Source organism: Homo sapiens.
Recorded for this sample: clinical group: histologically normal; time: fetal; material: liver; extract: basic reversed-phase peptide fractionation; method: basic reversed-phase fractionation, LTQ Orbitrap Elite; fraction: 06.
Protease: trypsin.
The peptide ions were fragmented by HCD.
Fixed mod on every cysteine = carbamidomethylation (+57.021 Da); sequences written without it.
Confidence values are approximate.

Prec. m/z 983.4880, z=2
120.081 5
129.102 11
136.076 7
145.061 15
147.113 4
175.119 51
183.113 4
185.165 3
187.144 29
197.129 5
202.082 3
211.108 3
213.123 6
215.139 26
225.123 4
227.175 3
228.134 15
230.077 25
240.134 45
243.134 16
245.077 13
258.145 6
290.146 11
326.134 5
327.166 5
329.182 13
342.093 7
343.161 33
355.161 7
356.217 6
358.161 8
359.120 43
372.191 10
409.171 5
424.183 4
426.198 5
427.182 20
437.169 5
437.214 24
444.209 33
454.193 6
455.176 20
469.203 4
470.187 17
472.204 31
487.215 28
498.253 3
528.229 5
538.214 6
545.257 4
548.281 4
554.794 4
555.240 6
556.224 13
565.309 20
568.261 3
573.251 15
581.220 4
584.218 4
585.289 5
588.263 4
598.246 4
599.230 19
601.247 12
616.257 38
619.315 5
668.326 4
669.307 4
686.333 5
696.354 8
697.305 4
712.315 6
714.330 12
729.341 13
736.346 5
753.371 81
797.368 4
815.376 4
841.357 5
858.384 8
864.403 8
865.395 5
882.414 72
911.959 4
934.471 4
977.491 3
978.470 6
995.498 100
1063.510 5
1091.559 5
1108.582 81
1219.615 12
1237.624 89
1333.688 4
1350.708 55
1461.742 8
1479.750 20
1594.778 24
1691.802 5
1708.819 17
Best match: (carb)-TLNDELEIIEGMKFDR, probability 99%
Modified residues: carbamylation on the N-terminus
Molecular formula: C84H136N22O30S
Error: +5.1 ppm
Explained intensity: 78%
Protein: 60 kDa heat shock protein, mitochondrial (HSPD1, P10809)
Protein positions: 206-221
Species: Homo sapiens
Order not shown by the fragments: none
Assigned peaks: 995.498 = y8, 1237.624 = y10, 1108.582 = y9, 753.371 = y6, 882.414 = y7, 1350.708 = y11, 175.119 = y1, 240.134 = b2-18, 359.120 = NDE internal, 616.257 = b5, 343.161 = LND internal, 472.204 = LNDE internal, 487.215 = b4, 215.139 = EL-28 internal, 230.077 = ND internal, 1594.778 = y13, 437.214 = y3, 1479.750 = y12, 565.309 = y4, 599.230 = b5-17, 1708.819 = y14, 470.187 = b4-17, 243.134 = EL internal, 145.061 = b1, 228.134 = LN internal, 729.341 = b6, 245.077 = DE internal, 1219.615 = y10-18, 290.146 = y2, 372.191 = b3, 864.403 = y7-18, 696.354 = y5, 1461.742 = y12-18, 358.161 = DEL internal, 858.384 = b7, 355.161 = b3-17, 712.315 = b6-17, 258.145 = b2, 356.217 = LEI internal, 978.470 = y8-17, 841.357 = b7-17, 1691.802 = y14-17, 865.395 = y7-17, 120.081 = imm(F), 736.346 = y6-17, 1091.559 = y9-17, 619.315 = y10^2+, 598.246 = b5-18, 225.123 = EL-18 internal, 548.281 = y4-17, 554.794 = y9^2+, 1333.688 = y11-17, 469.203 = b4-18, 588.263 = a5, 227.175 = II internal, 498.253 = y8^2+, 202.082 = ND-28 internal, 977.491 = y8-18